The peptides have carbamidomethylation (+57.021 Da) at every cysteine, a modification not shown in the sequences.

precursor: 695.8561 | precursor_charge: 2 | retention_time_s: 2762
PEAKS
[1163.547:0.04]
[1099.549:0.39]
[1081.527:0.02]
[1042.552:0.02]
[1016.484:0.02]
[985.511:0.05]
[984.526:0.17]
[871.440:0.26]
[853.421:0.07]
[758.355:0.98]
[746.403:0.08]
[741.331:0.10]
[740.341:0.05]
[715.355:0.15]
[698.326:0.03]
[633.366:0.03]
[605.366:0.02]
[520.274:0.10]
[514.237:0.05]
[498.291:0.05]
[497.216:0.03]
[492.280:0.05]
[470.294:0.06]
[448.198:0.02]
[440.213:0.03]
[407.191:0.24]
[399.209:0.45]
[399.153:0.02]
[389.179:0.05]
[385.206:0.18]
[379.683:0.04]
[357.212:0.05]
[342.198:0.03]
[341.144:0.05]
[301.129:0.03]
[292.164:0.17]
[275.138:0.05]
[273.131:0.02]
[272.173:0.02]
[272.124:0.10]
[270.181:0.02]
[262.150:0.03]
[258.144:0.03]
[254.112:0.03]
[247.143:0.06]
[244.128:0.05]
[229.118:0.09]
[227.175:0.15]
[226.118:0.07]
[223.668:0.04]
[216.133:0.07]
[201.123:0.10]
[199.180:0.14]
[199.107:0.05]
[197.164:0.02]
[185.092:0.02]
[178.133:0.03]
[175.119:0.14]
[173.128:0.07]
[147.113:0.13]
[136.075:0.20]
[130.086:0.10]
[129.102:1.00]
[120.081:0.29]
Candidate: YKDILPFDHSR
Chance of being right: 0.99
Other possibilities: none found
Modified residues: none
Chemical formula: C64H95N17O18
Calculated monoisotopic mass: 1389.7041 Da
Mass error: -4.6 ppm
Intensity explained: 64%
Bond coverage: 8 of 10
Source protein: Tyrosine-protein phosphatase non-receptor type 12 (Ptpn12, P35831)
Location: 64-74
Residues the ladder does not order: Y1-K2, P6-F7
Peak identities:
120.081 → imm(F)
136.075 → imm(Y)
175.119 → y1
199.180 → internal IL-CO
201.123 → internal DI-CO
216.133 → internal KD-CO
227.175 → internal IL
229.118 → internal DI
244.128 → internal KD
262.150 → y2
275.138 → b2-NH3
292.164 → b2
357.212 → internal KDI
379.683 → y6 2+
389.179 → b3-H2O
399.209 → y3
407.191 → b3
470.294 → internal KDIL
492.280 → a4
497.216 → y4-NH3
514.237 → y4
520.274 → b4
605.366 → a5
633.366 → b5
740.341 → y6-H2O
741.331 → y6-NH3
758.355 → y6
853.421 → y7-H2O
871.440 → y7
984.526 → y8
1081.527 → y9-H2O
1099.549 → y9

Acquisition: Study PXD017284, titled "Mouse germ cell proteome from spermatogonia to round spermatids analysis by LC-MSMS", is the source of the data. The sample under study is from Mus musculus. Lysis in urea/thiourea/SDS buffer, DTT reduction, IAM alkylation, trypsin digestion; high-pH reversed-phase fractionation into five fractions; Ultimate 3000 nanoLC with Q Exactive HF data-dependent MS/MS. The sample: material: male germ cells; fraction: fraction 3. Enzyme used for proteolysis: trypsin. Peptides were fragmented with HCD and the spectra were recorded on Q Exactive HF.